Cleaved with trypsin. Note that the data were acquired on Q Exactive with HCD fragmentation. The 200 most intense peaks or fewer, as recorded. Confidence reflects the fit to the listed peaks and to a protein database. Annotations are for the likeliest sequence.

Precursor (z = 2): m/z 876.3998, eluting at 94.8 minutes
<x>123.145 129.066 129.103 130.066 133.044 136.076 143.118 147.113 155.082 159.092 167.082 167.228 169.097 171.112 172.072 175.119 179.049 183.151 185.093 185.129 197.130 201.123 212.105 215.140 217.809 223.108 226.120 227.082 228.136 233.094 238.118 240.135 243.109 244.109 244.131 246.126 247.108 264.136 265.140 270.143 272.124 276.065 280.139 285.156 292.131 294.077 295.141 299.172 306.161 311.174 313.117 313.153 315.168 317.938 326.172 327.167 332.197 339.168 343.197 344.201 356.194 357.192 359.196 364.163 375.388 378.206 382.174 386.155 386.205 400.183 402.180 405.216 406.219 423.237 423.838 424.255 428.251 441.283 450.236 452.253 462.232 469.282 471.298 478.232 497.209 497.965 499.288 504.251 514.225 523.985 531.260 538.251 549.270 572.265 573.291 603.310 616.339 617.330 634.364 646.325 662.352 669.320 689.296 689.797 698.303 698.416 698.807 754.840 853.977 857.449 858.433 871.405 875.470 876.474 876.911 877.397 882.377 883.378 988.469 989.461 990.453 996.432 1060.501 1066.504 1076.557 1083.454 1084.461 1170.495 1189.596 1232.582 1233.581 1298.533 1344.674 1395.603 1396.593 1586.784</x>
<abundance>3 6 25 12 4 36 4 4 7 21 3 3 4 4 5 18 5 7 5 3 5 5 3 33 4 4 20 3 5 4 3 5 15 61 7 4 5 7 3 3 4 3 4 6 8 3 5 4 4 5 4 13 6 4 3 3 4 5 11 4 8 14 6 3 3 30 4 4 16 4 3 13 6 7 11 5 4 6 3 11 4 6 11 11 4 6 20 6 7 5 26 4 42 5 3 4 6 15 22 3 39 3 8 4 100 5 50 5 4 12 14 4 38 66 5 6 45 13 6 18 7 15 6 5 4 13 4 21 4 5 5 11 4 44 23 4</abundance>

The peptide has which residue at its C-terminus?
R = arginine.

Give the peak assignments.
y1 175.119, y3 423.237, y7 882.377, y8 996.432, y9 1083.454, y10 1170.495, y12 1298.533, y13 1395.603, y13++ 698.303, y14++ 754.840, b2 244.109, b3 357.192, y13-H2O++ 689.296, int PGA 226.120, int PGAS 313.153, int PGASS 400.183, int PGASSN 514.225, imm(C(cam)) 133.044, imm(W) 159.092, y13-H2O++ 13C 689.797, y13++ 13C 698.807, y7 13C 883.378, y9 13C 1084.461

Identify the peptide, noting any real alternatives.
WGLPGASSNPC[+57.0215]SDTFR
Probability correct: 99%